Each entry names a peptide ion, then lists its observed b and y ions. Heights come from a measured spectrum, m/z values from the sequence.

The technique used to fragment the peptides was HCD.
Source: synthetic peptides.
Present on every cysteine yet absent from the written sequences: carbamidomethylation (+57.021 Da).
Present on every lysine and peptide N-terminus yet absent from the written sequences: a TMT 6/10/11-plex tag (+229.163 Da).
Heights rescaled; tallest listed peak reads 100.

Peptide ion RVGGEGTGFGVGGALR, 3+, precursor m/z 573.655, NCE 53
175.119,100 (y1)
193.639,15 (b1^2+)
271.684,2 (b3^2+)
288.203,9 (y2)
300.195,5 (b4^2+)
364.716,17 (b5^2+)
386.271,13 (b1)
393.227,10 (b6^2+)
416.262,9 (y4)
443.751,8 (b7^2+)
472.262,26 (b8^2+)
473.283,48 (y5)
485.340,2 (b2)
542.361,2 (b3)
545.796,10 (b9^2+)
572.352,7 (y6)
574.307,21 (b10^2+)
599.383,4 (b4)
623.841,1 (b11^2+)
629.373,24 (y7)
728.425,6 (b5)
776.441,3 (y8)
785.447,4 (b6)
833.463,3 (y9)
886.494,3 (b7)
943.516,7 (b8)
991.532,3 (y11)
1090.584,1 (b9)
1147.606,3 (b10)

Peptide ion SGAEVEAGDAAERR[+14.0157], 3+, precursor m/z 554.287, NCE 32
173.121,49 (y2^2+)
189.135,25 (y1)
308.680,100 (y5^2+)
345.236,4 (y2)
394.704,8 (y7^2+)
430.223,53 (y8^2+)
445.261,3 (b3)
544.278,22 (y10^2+)
545.315,5 (y4)
574.303,39 (b4)
616.353,6 (y5)
672.829,7 (y13^2+)
673.372,27 (b5)
736.863,16 (b13^2+)
788.401,6 (y7)
802.414,27 (b6)
873.452,5 (b7)
1045.500,33 (b9)
1316.617,13 (b12)

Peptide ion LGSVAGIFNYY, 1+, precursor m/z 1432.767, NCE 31
343.254,12 (b1)
345.145,2 (y2)
400.276,9 (b2)
487.308,34 (b3)
586.376,46 (b4)
657.413,51 (b5)
714.435,100 (b6)
827.519,74 (b7)
974.587,35 (b8)
1088.630,46 (b9)
1251.693,16 (b10)

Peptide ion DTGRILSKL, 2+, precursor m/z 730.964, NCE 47
330.187,6 (b4^2+)
345.197,100 (b1)
345.242,5 (y4^2+)
446.245,35 (b2)
479.834,6 (y6^2+)
489.360,35 (y2)
503.266,26 (b3)
508.345,9 (y7^2+)
558.869,68 (y8^2+)
576.392,91 (y3)
659.367,47 (b4)
665.416,6 (b8^2+)
689.476,68 (y4)
772.451,8 (b5)
802.560,27 (y5)
885.536,8 (b6)
972.568,20 (b7)
1015.683,5 (y7)
1116.730,23 (y8)

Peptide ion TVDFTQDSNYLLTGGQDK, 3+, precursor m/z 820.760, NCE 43
331.218,14 (b1)
376.276,80 (y1)
430.286,21 (b2)
491.303,34 (y2)
545.313,100 (b3)
619.361,10 (y3)
676.383,19 (y4)
692.382,72 (b4)
733.404,49 (y5)
793.429,47 (b5)
834.452,43 (y6)
921.488,18 (b6)
947.536,16 (y7)
1036.515,29 (b7)
1060.620,3 (y8)
1123.547,11 (b8)
1237.590,27 (b9)
1400.653,3 (b10)

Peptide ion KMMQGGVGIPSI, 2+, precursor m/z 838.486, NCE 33
219.134,7 (y2)
316.187,46 (y3)
429.271,1 (y4)
546.309,8 (b6^2+)
587.428,2 (b1)
595.843,15 (b7^2+)
624.354,100 (b8^2+)
680.896,44 (b9^2+)
718.469,1 (b2)
772.938,2 (b11^2+)
849.509,1 (b3)
977.568,1 (b4)
1091.611,2 (b6)
1190.679,2 (b7)
1247.700,9 (b8)
1360.785,8 (b9)

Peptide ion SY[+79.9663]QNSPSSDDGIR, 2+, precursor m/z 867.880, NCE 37
175.119,28 (y1)
288.203,3 (y2)
317.202,13 (b1)
345.224,100 (y3)
460.251,37 (y4)
560.232,7 (b2)
575.278,2 (y5)
662.310,3 (y6)
688.290,7 (b3)
749.342,3 (y7)
802.333,16 (b4)
846.395,16 (y8)
889.365,11 (b5)
933.427,8 (y9)
1047.470,6 (y10)
1073.450,2 (b7)
1175.529,2 (y11)
1275.509,9 (b9)
1390.536,11 (b10)
1418.558,1 (y12)
1447.558,4 (b11)

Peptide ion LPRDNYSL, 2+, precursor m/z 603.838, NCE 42
132.102,17 (y1)
219.134,24 (y2)
343.254,100 (b1)
356.221,53 (b4^2+)
413.243,23 (b5^2+)
440.307,4 (b2)
494.774,9 (b6^2+)
538.290,17 (b7^2+)
596.408,3 (b3)
611.267,1 (y5)
711.435,5 (b4)
767.368,4 (y6)
825.478,4 (b5)
864.421,51 (y7)
988.541,2 (b6)

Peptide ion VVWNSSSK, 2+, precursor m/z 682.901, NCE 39
329.239,100 (b1)
376.276,42 (y1)
428.307,69 (b2)
463.308,20 (y2)
550.340,19 (y3)
614.386,17 (b3)
637.372,27 (y4)
728.429,17 (b4)
751.415,37 (y5)
815.461,9 (b5)
902.493,6 (b6)
937.494,36 (y6)
1036.562,31 (y7)